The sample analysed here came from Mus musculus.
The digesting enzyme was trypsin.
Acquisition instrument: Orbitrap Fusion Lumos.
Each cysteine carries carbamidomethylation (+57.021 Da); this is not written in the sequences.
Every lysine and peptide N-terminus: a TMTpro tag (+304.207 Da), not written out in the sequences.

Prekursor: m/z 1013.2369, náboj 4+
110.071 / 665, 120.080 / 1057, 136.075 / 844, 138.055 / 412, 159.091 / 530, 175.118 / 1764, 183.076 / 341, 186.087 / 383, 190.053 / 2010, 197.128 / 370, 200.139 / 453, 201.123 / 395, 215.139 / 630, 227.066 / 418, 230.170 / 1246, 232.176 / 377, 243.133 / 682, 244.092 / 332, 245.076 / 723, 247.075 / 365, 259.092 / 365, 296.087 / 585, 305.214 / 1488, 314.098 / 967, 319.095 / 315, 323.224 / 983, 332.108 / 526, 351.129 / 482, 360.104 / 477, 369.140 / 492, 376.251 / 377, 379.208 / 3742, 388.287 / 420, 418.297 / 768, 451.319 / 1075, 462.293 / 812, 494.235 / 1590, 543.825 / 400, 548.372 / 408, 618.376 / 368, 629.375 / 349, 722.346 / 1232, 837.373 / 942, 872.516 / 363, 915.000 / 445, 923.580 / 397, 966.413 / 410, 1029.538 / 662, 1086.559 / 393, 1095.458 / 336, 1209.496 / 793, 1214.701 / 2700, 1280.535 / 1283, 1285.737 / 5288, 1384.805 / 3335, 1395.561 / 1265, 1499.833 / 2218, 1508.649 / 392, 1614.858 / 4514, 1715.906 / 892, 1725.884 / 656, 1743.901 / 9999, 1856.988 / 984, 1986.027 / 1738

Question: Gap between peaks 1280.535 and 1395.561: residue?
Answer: The separation is 115.026, consistent with aspartate (D) at residue mass 115.027.

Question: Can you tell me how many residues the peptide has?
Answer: Length: 30 residues.

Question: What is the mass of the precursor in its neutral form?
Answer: Neutral mass = 4 × (m/z − 1.00728) = 4048.918 Da.

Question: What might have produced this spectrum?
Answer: KADYQAVDDEIEANIEEIDANEEDIDDGFR (confidence 99%)

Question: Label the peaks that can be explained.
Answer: y1 at 175.118; y3 at 379.208; y4 at 494.235; y6 at 722.346; y7 at 837.373; y8 at 966.413; y9 at 1095.458; y10 at 1209.496; y11 at 1280.535; y12 at 1395.561; y13 at 1508.649; b3 at 923.580; b3++ at 462.293; b4++ at 543.825; b5 at 1214.701; b6 at 1285.737; b7 at 1384.805; b8 at 1499.833; b9 at 1614.858; b10 at 1743.901; b11 at 1856.988; b12 at 1986.027; b10-H2O at 1725.884; a10 at 1715.906; internal-AN at 186.087; internal-EI-CO at 215.139; internal-DE-H2O at 227.066; internal-EI at 243.133; internal-NE at 244.092; internal-DE at 245.076; internal-EE at 259.092; internal-DDE at 360.104; imm(F) at 120.080; imm(Y) at 136.075; tag ion at 305.214